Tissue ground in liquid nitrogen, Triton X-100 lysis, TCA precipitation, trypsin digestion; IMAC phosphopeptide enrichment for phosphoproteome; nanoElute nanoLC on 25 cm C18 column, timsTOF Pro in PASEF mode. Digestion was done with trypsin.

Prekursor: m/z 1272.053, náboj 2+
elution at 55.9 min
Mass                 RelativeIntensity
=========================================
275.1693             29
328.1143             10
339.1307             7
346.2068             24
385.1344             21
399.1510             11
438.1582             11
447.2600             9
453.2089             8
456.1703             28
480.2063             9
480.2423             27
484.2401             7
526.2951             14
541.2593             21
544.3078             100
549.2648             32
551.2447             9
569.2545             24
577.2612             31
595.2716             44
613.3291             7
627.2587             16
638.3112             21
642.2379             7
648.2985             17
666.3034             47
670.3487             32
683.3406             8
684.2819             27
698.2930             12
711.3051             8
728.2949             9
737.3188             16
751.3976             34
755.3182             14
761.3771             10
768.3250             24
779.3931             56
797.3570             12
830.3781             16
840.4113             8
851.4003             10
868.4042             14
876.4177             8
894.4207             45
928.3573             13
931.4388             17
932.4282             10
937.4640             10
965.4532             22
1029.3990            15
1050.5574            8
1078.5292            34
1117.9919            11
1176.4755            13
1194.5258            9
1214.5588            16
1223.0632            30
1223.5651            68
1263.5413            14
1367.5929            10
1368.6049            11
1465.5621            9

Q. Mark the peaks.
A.
y(3)+	275.1693
y(4)+	346.2068
y(5)+	447.2600
y(6)+	544.3078
y(7)+	711.3051
y(8)+	768.3250
y(9)+	928.3573
y(10)+	1029.3990
y(11)+	1176.4755
y(14)+	1465.5621
b(5)+	480.2423
b(6)+	595.2716
b(7)+	666.3034
b(8)+	779.3931
b(9)+	894.4207
b(10)+	965.4532
b(11)+	1078.5292
y(6)-H2O+	526.2951
y(7)-H3PO4+	613.3291
y(8)-H3PO4+	670.3487
y(9)-H3PO4+	830.3781
y(10)-H3PO4+	931.4388
y(14)-H3PO4+	1367.5929
y(23)-H3PO4++	1117.9919
b(6)-H2O+	577.2612
b(7)-H2O+	648.2985
b(8)-H2O+	761.3771
b(9)-H2O+	876.4177
a(7)+	638.3112
a(8)+	751.3976
a(10)+	937.4640
parent-H3PO4++	1223.0632
parent-NH3++	1263.5413
internal-PDD	328.1143
internal-GPDD	385.1344
internal-PDDA	399.1510
internal-PDDAID	627.2587
parent-H3PO4++ M+1	1223.5651
y(14)-H3PO4+ M+1	1368.6049

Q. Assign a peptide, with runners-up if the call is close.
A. PIGPDDAIDALSSDFTC[Carbamidomethyl]GS[Phospho]PTAAGK, 99%

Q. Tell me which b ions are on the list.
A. b5, b6, b7, b8, b9, b10 and b11.

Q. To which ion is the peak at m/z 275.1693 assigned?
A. The peak at m/z 275.1693 is the ion y(3)+, which here means the last 3 residues (AGK), charge 1+.

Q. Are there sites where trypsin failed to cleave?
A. The peptide contains none.